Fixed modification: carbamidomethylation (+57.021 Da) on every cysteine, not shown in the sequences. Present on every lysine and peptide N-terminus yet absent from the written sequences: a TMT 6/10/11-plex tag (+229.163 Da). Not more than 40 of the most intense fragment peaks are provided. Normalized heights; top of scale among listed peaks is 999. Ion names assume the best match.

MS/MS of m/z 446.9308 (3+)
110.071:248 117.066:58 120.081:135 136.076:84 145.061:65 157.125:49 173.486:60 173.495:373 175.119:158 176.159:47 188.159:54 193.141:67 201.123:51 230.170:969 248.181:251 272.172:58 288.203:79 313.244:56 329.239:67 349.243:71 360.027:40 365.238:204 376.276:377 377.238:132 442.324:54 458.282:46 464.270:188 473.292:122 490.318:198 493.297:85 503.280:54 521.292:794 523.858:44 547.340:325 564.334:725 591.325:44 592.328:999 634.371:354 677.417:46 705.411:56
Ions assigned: 376.276 y1 +K | 490.318 y2 +N | 547.340 y3 +G | 634.371 y4 +S | 377.238 b1 +F | 464.270 b2 +S | 521.292 b3 +G | 592.328 b4 +A | 705.411 b5 +I | 473.292 y2-NH3 | 503.280 b3-H2O | 349.243 a1 | 493.297 a3 | 564.334 a4 | 677.417 a5 | 117.066 int. SG-CO | 145.061 int. SG | 201.123 int. IS | 120.081 F immonium | 230.170 whole tag
Rank 1: FSGAISGNK
Assignment confidence: confident
Modifications: only the fixed ones | Chemical formula: C54[13C]8H101N13[15N]2O17 | Calculated mass: 1337.7709 Da | Precursor mass error: -0.2 ppm | Bond coverage: 8 of 8 | Observed mass: 1337.771 Da | Stretches of unproven order: none

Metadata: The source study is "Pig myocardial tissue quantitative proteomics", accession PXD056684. The analysed material came from Sus scrofa domesticus. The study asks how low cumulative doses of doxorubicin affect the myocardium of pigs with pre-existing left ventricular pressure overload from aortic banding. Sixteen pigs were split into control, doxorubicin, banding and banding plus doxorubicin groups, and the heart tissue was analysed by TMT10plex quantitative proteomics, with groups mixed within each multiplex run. Peptides were produced with trypsin as the protease. These are HCD spectra acquired on Orbitrap Fusion.